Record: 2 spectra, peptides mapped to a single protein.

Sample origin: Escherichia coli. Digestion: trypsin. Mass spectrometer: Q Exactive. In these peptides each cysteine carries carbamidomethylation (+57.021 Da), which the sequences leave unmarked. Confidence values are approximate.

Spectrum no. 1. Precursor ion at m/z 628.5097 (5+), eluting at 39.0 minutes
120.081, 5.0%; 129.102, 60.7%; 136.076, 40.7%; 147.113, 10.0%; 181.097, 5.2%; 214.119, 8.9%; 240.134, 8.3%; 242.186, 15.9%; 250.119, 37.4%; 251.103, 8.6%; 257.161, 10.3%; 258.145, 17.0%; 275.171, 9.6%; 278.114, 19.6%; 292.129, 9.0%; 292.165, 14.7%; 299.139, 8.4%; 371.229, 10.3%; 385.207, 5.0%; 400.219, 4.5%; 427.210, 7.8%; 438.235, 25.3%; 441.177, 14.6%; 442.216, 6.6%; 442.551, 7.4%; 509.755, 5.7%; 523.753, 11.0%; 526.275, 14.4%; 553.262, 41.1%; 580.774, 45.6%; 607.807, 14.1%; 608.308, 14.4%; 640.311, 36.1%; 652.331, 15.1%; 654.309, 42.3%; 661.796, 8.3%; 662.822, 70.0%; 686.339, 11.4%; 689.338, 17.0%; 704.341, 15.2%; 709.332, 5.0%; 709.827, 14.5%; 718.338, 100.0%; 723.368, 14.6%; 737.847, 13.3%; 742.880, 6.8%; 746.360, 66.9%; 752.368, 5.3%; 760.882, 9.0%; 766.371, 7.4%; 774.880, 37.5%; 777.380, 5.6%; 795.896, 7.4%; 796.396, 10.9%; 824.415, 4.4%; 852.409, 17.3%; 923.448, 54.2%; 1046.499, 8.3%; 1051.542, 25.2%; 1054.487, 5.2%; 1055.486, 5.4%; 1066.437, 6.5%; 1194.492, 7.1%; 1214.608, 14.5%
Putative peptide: LKEVM[Oxidation]EYHNFQLVNYYKAEAVDYQK
Confidence in the match: confident
Assigned peaks:
147.113 → y1
275.171 → y2
438.235 → y3
553.262 → y4
652.331 → y5
723.368 → y6
852.409 → y7
923.448 → y8
1051.542 → y9
526.275 → y9^2+
1214.608 → y10
607.807 → y10^2+
689.338 → y11^2+
746.360 → y12^2+
795.896 → y13^2+
242.186 → b2
371.229 → b3
1046.499 → b8
523.753 → b8^2+
580.774 → b9^2+
654.309 → b10^2+
718.338 → b11^2+
774.880 → b12^2+
824.415 → b13^2+
129.102 → y1-18
257.161 → y2-18
258.145 → y2-17
737.847 → y12-17^2+
709.332 → b11-18^2+
709.827 → b11-17^2+
766.371 → b12-17^2+
214.119 → VN internal
250.119 → NY-28 internal
278.114 → NY internal
292.129 → YQ internal
292.165 → YK internal
400.219 → KAEA internal
441.177 → NYY internal
120.081 → imm. F
136.076 → imm. Y
608.308 → y10^2+ iso1
796.396 → y13^2+ iso1

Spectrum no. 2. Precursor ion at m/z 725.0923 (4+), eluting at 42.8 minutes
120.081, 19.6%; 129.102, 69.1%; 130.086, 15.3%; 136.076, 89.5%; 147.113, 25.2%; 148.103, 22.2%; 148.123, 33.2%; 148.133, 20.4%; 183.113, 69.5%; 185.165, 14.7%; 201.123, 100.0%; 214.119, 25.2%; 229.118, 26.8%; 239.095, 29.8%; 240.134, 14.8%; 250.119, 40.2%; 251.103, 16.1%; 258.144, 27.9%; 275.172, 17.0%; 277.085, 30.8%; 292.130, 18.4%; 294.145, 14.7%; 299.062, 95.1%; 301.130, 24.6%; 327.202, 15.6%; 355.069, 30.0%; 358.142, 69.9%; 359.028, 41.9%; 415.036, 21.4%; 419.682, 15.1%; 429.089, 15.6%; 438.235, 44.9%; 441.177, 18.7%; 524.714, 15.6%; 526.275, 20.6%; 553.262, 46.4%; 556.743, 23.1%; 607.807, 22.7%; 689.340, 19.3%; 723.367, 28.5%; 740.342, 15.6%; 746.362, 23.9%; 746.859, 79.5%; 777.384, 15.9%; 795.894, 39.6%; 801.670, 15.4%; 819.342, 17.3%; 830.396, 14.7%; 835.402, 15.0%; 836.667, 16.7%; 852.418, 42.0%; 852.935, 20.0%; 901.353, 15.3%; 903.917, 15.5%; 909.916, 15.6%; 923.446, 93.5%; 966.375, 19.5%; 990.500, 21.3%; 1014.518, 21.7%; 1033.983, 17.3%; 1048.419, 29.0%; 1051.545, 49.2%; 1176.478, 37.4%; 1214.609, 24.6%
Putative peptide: EVM[Oxidation]EYHNFQLVNYYKAEAVDYQK
Confidence in the match: confident
Assigned peaks:
147.113 → y1
275.172 → y2
438.235 → y3
553.262 → y4
723.367 → y6
852.418 → y7
923.446 → y8
1051.545 → y9
526.275 → y9^2+
1214.609 → y10
607.807 → y10^2+
689.340 → y11^2+
746.362 → y12^2+
795.894 → y13^2+
229.118 → b2
129.102 → y1-18
130.086 → y1-17
258.144 → y2-17
358.142 → b3-18
901.353 → b7-18
1048.419 → b8-18
524.714 → b8-18^2+
1176.478 → b9-18
201.123 → a2
214.119 → VN internal
277.085 → M[Oxidation]E internal
292.130 → YQ internal
301.130 → YH internal
327.202 → LVN internal
441.177 → NYY internal
120.081 → imm. F
136.076 → imm. Y

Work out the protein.
Adenylosuccinate synthetase (purA, P0A7D6).

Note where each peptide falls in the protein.
LKEVMEYHNFQLVNYYKAEAVDYQK (162-186), EVMEYHNFQLVNYYKAEAVDYQK (164-186).

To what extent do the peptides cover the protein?
Covered residues: 25/432 (6%).